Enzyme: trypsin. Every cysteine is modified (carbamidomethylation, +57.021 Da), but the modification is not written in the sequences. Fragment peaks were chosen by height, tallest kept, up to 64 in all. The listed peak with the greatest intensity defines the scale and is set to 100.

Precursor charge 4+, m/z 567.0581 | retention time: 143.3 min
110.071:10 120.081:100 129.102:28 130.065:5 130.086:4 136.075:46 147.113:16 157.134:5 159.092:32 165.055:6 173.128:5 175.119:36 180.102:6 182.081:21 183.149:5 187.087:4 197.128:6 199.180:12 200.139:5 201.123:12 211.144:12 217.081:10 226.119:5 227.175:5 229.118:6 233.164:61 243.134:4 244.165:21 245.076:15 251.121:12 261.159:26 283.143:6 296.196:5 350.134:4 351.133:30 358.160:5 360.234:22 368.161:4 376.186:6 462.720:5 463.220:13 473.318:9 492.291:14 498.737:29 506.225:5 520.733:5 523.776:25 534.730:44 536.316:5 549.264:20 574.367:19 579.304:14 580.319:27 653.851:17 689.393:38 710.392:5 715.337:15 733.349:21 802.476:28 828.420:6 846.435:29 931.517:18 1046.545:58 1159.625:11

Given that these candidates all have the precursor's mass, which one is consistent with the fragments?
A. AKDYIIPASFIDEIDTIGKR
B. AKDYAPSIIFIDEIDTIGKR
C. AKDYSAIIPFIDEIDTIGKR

Option B.

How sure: 0.99
Marked peaks: 175.119 (y1), 360.234 (y3), 473.318 (y4), 574.367 (y5), 689.393 (y6), 802.476 (y7), 931.517 (y8), 1046.545 (y9), 523.776 (y9 2+), 1159.625 (y10), 580.319 (y10 2+), 653.851 (y11 2+), 710.392 (y12 2+), 200.139 (b2), 549.264 (b5), 733.349 (b7), 846.435 (b8), 715.337 (b7-H2O), 828.420 (b8-H2O), 173.128 (int SI-CO), 199.180 (int II-CO), 201.123 (int SI), 217.081 (int DT), 227.175 (int II), 229.118 (int ID), 233.164 (int IF-CO), 243.134 (int EI), 245.076 (int DE), 261.159 (int IF), 350.134 (int DYA), 358.160 (int IDE), 376.186 (int FID), 120.081 (immonium F), 136.075 (immonium Y)